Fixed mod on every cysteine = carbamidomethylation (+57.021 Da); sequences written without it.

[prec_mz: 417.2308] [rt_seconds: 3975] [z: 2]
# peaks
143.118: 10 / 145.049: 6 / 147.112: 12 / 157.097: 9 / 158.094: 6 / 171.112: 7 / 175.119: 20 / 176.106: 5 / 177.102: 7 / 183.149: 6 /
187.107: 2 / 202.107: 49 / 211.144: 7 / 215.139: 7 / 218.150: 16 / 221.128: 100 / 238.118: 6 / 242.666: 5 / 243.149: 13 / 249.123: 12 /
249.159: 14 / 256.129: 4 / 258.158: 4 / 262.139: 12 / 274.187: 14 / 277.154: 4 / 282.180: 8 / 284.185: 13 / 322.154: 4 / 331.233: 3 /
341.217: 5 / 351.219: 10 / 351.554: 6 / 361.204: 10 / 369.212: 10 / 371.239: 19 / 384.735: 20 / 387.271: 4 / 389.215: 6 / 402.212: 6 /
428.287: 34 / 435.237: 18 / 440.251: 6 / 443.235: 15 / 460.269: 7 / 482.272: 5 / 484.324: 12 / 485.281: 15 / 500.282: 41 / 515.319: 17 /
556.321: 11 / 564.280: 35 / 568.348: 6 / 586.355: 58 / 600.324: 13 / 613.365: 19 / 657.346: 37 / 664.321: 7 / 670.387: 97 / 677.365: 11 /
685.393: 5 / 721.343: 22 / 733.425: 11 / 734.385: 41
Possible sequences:
#1 VGIELM[+15.9949]R | 0.90
Mods: oxidation on M6; Intensity explained: 32%; Cleavages seen: 6 of 6; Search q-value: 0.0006; Protein: SpoVR family protein (B9G79_17170, A0A1Z3NCL0); Order not shown by the fragments: none
Explained peaks: y6-64 (670.387); y6 (734.385); y4-64 (500.282); y4 (564.280); y1 (175.119); y5-64 (613.365); y3-64 (371.239); y3 (435.237); y5 (677.365); b2 (157.097); y1-17 (158.094); y2 (322.154); y2-64 (258.158)

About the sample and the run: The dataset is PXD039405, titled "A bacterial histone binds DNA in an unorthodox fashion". Sample details: organism: Bdellovibrio bacteriovorus; material: cells; extract: whole cell extract; method: Q Exactive, HCD, 120 min gradient. For digestion, trypsin was used. Fragment ions were generated by HCD.